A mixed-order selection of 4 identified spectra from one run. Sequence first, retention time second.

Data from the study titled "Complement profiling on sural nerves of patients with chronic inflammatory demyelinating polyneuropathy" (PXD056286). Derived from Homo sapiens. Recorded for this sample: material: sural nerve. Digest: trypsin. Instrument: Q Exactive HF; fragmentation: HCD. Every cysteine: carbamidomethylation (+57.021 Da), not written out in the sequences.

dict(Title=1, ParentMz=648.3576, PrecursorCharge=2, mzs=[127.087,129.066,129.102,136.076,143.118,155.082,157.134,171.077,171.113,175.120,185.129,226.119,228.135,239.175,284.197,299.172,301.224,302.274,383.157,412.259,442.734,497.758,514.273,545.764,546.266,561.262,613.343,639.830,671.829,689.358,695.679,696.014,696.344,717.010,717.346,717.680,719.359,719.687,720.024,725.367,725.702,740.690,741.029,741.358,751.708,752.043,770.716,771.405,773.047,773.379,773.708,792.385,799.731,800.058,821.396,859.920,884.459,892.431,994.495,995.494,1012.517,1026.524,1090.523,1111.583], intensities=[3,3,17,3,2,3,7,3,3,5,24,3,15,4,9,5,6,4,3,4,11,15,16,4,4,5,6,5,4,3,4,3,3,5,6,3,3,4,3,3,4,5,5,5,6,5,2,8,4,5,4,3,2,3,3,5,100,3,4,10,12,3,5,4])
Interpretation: IAVQP[+15.9949]GTVGPQGR [90%]
Fragment matches:
y9	884.459
b2	185.129
y5	514.273
internal VQ	228.135
y10-18^2	497.758
y10	1012.517
y9^2	442.734
y10-17	995.494
b3	284.197
y8	771.405
a2	157.134
y6	613.343
internal AVQ	299.172
y1	175.120
b4	412.259
y11	1111.583
internal P[+15.9949]G	171.077
internal AV	171.113
internal GP	155.082
internal PQ	226.119
internal GP-28	127.087
internal AV-28	143.118
RT: 15.7 min

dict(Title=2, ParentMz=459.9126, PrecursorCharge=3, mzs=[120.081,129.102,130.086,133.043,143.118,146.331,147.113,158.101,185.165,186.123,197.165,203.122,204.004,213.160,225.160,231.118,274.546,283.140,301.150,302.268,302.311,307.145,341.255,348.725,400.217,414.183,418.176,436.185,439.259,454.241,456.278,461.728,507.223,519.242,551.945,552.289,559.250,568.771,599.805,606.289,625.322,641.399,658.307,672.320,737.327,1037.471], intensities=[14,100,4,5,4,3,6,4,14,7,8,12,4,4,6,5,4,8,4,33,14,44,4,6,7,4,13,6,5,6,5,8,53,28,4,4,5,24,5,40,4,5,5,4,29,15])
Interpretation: KLVN[+0.9840]GKMVAECK [99%]
Fragment matches:
y1-18	129.102
y4	507.223
y2	307.145
y5	606.289
y6	737.327
y9^2	519.242
y10^2	568.771
y9	1037.471
internal LV-28	185.165
y3-18	418.176
internal MV-28	203.122
y8^2	461.728
internal GK	186.123
internal VN[+0.9840]GK	400.217
y3	436.185
b2-17	225.160
y1	147.113
p-17^3	454.241
Imm-C(cam)	133.043
b6	641.399
b4-17	439.259
b4	456.278
internal MV	231.118
y1-17	130.086
y11^2	625.322
internal LV	213.160
b3	341.255
internal N[+0.9840]GK	301.150
RT: 8.1 min

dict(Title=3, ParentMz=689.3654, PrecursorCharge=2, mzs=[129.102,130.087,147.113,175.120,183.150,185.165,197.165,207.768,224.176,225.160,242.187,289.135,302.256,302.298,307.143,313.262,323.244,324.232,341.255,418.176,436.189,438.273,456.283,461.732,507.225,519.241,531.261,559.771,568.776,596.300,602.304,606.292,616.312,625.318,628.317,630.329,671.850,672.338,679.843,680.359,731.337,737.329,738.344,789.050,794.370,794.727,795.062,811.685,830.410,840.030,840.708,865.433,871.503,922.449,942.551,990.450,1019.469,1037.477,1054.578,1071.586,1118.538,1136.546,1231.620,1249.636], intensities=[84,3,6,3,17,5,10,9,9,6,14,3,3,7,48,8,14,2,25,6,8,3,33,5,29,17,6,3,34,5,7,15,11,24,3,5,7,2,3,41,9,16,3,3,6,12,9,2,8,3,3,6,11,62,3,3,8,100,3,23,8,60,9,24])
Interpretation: KLVN[+0.9840]GKMVAECK [99%]
Fragment matches:
y9	1037.477
y1-18	129.102
y8	922.449
y10	1136.546
y2	307.143
p-18^2	680.359
y10^2	568.776
b4	456.283
y4	507.225
b3	341.255
y11	1249.636
y11^2	625.318
b10	1071.586
y9^2	519.241
y6	737.329
y5	606.292
b3-18	323.244
b2	242.187
b8	871.503
b11^2	616.312
b2-18	224.176
b11	1231.620
a3	313.262
y10-18	1118.538
y9-18	1019.469
y3	436.189
y3-18	418.176
y7	865.433
y1	147.113
b2-17	225.160
y8^2	461.732
b9	942.551
y1-17	130.087
y2-18	289.135
b4-18	438.273
y10-18^2	559.771
b3-17	324.232
RT: 8.1 min

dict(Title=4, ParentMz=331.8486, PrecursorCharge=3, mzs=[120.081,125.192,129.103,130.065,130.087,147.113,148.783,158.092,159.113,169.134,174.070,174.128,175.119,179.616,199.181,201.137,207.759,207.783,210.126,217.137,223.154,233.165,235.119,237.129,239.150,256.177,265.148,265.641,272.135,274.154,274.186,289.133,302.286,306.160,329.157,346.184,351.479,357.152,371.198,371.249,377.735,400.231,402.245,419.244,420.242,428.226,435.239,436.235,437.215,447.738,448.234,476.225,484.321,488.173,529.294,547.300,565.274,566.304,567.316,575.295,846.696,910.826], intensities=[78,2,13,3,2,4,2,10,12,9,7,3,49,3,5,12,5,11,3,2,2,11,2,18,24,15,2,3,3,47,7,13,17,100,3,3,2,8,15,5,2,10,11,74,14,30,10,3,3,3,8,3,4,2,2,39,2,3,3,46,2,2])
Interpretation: VRN[+0.9840]GFLMR [98%]
Fragment matches:
y2	306.160
b2-17^2	120.081
y3	419.244
y1	175.119
b5	575.295
a5	547.300
b4	428.226
b2-17	239.150
b2	256.177
y2-17	289.133
a4	400.231
y1-17	158.092
y3^2	210.126
internal RN[+0.9840]	272.135
internal RN[+0.9840]GF	476.225
internal RN[+0.9840]G	329.157
y7^2	447.738
RT: 19.5 min